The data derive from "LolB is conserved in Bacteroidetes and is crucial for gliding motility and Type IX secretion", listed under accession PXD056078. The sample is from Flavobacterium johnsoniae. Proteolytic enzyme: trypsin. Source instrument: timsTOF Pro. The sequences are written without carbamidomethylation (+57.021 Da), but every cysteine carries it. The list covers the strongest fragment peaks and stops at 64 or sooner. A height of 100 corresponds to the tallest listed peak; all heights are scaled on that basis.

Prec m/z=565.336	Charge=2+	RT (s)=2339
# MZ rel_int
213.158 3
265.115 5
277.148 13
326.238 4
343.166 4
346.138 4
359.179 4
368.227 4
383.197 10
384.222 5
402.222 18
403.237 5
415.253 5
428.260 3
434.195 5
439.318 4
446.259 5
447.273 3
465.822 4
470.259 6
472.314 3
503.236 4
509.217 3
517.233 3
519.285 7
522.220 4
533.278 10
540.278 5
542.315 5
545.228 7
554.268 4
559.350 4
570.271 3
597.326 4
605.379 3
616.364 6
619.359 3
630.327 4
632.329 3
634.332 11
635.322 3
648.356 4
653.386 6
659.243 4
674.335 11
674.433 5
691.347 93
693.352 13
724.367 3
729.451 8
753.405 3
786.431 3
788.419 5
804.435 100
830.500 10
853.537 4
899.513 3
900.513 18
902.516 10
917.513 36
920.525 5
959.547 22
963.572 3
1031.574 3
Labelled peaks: 213.158 (b2), 326.238 (b3), 384.222 (y4-H2O), 533.278 (y5), 634.332 (y6), 691.347 (y7), 786.431 (y8-H2O), 804.435 (y8), 899.513 (y9-H2O), 917.513 (y9)
Top hit: VLILGTMPGTK
Estimated confidence: almost certain
Could also be: none
Mods: none; From protein: G/U mismatch-specific uracil-DNA glycosylase (SAMN05444388_10777, A0A1M5QLF9)
Looks chimeric with: AVETIVADLAK, charge 2, m/z 565.33; its peaks: 446.259 (y4), 729.451 (y7), 830.500 (y8), 959.547 (y9)